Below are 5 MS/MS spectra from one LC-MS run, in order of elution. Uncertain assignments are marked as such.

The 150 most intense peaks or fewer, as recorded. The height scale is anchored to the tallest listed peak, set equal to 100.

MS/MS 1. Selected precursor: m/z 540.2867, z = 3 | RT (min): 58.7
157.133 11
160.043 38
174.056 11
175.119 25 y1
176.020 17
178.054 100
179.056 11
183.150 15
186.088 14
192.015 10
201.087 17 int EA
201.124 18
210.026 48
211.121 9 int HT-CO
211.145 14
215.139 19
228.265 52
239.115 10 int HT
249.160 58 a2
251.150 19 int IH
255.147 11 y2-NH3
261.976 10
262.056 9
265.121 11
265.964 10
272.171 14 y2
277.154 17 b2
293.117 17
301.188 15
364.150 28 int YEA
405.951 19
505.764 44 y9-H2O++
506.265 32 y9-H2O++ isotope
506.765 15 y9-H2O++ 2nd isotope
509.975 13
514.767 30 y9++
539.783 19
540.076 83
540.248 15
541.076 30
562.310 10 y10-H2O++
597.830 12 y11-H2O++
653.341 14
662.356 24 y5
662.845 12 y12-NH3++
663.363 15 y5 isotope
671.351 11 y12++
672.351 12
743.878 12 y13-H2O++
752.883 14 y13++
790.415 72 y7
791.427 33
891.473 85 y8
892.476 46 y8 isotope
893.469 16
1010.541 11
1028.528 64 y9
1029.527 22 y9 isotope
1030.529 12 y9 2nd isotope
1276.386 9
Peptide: IYEAIHTGAYINPR via the M+1 peak
ID confidence: 99%
Close rivals: n/a

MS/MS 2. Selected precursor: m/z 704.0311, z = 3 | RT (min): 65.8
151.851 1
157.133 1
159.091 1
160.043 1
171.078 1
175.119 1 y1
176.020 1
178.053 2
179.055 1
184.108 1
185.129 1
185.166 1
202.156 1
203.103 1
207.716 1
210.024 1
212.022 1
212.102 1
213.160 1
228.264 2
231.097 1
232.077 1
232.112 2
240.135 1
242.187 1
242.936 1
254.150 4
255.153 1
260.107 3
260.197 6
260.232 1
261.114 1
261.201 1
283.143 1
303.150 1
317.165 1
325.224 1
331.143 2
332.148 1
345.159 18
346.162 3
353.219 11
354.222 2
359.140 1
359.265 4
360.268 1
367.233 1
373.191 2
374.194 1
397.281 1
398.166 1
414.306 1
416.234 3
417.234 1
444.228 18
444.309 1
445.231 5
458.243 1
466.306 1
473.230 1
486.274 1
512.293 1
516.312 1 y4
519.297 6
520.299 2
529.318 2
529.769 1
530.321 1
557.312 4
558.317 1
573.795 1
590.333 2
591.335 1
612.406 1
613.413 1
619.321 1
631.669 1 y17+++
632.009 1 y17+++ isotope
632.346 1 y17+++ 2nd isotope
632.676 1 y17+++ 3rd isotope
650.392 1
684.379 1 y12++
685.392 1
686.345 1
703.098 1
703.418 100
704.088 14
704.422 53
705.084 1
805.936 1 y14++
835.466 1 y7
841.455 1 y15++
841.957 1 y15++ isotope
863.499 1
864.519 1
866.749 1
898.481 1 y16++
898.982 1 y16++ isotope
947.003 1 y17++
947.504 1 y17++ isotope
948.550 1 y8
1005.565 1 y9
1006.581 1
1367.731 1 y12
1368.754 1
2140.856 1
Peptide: TDPNADKPQHGITAFIVER via the M+1 peak
ID confidence: 90%
Close rivals: n/a

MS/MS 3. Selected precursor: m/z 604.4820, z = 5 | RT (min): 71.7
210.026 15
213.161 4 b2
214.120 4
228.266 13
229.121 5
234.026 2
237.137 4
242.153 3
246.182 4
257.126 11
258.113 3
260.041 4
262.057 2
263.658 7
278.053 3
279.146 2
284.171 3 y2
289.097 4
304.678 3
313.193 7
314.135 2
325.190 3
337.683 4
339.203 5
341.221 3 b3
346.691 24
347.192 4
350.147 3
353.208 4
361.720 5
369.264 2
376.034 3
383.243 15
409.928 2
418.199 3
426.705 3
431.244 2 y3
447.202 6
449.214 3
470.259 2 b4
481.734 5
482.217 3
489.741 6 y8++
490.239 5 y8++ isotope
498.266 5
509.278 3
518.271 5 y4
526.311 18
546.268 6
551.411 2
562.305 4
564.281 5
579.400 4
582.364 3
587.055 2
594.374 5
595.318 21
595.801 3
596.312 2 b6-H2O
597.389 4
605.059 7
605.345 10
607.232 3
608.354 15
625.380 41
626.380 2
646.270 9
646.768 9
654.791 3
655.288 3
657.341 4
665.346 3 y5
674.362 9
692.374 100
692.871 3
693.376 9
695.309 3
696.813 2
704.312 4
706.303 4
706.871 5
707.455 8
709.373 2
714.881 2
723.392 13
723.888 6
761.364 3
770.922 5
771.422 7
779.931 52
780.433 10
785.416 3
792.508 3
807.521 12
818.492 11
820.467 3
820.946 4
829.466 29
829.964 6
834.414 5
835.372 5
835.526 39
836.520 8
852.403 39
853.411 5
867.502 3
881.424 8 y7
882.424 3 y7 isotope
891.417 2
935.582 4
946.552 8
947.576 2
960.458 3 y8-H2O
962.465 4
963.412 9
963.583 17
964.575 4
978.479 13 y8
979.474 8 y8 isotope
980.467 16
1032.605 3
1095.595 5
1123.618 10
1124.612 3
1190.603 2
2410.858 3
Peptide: VIQESGSTTHHEVDVFGGC(cam)PTDFSFHK
ID confidence: 90%
Close rivals: n/a

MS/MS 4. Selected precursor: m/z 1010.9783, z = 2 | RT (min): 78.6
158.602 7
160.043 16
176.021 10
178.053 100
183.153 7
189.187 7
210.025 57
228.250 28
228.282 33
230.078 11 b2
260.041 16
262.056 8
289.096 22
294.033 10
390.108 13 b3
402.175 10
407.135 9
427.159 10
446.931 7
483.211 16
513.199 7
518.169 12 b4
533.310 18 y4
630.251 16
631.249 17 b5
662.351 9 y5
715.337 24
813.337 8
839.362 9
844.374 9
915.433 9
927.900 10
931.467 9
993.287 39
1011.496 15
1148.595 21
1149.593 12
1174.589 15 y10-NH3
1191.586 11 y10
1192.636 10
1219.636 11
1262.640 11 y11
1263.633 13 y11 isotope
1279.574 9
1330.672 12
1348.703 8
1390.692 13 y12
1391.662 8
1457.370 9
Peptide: DNC(cam)QLQAGSDVK(carb)EC(cam)LIK
ID confidence: 75%
Close rivals: something unlisted (prob. 25%)

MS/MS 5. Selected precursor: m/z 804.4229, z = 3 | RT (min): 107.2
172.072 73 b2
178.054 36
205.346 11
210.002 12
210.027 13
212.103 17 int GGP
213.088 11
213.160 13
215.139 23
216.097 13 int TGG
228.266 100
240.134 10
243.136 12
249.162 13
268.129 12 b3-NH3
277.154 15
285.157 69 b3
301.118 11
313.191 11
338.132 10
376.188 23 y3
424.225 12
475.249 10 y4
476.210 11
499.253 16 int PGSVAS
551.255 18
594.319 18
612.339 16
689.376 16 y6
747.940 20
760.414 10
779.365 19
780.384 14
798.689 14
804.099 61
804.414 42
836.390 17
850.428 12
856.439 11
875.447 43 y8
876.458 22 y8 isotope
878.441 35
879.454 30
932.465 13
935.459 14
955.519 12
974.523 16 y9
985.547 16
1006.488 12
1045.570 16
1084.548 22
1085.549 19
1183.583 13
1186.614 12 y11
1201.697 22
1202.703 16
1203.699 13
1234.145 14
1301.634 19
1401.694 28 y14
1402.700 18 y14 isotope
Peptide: NGIPGSVASLITGGPDVGETLVNDK via the M+1 peak
ID confidence: 90%
Close rivals: n/a

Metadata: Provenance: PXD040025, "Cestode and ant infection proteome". The sample was taken from Temnothorax nylanderi. Proteins were cut into peptides with trypsin. Fragmentation by HCD; spectra measured on Q Exactive HF.